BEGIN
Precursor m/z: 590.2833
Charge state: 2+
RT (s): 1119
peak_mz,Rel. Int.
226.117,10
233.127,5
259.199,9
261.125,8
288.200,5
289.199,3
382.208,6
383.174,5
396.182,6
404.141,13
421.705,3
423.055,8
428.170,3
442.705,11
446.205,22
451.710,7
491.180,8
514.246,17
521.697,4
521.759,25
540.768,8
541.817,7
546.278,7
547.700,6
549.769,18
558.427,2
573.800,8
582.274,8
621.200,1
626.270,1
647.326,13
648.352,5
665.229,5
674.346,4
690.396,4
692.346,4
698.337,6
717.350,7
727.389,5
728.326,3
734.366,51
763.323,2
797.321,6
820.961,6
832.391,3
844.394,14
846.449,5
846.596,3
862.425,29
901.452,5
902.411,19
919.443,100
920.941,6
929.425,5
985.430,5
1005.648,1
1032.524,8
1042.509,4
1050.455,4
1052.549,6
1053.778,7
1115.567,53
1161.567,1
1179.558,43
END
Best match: M(+15.99)LGQSTEEIR (secure, 99%)
Molecular formula: C47H82N14O19S
Monoisotopic mass: 1178.5601 Da
Error: -6.9 ppm
Backbone bonds with an ion: 8 of 9
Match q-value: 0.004
Taxon: Mus musculus
Measured neutral mass: 1178.552 Da
Termini: one end was not made by the enzyme
Stretches of unproven order: I9-R10
Explained peaks: a2 = 233.127, b2 = 261.125, y2 = 288.200, b4-CH4SO = 382.208, b4 = 446.205, y8-NH3^2 = 451.710, y4 = 546.278, y5 = 647.326, y6-NH3 = 717.350, y6 = 734.366, b7 = 763.323, y7 = 862.425, y8-NH3 = 902.411, y8 = 919.443, y9 = 1032.524, p = 1179.558

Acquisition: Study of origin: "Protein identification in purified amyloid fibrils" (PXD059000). The sample originates from Mus musculus. Sample conditions: health: AL amyloidosis; material: heart; extract: purified amyloid fibrils. Peptides were generated by digestion with trypsin. Instrument for these spectra: timsTOF Pro 2.